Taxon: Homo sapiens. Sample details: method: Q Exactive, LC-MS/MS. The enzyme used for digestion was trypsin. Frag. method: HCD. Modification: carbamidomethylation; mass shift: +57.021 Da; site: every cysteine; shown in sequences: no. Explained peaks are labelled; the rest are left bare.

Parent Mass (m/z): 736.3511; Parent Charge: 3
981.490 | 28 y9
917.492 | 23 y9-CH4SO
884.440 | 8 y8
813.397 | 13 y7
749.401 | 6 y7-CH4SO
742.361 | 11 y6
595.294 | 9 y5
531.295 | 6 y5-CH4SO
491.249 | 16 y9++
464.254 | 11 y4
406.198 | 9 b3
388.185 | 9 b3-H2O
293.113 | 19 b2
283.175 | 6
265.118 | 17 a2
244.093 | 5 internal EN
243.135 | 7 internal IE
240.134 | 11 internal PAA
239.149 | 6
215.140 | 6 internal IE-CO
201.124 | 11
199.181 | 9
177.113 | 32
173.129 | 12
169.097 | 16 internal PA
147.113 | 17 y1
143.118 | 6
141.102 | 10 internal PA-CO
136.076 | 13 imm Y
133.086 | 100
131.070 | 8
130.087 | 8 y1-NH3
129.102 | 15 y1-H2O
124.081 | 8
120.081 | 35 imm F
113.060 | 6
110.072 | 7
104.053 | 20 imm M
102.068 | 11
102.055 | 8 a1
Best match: EYIIEGFENMPAAFMGM[+15.9949]LK
Estimated probability: 0.95
Other possibilities: EYIIEGFENMPAAFM[+15.9949]GMLK (confidence 0.05)
Mods: oxidation on M17; Molecular formula: C100H151N21O29S3; Precursor error: +7.5 ppm; Cleavages seen: 9 of 18; Measured neutral mass: 2206.031 Da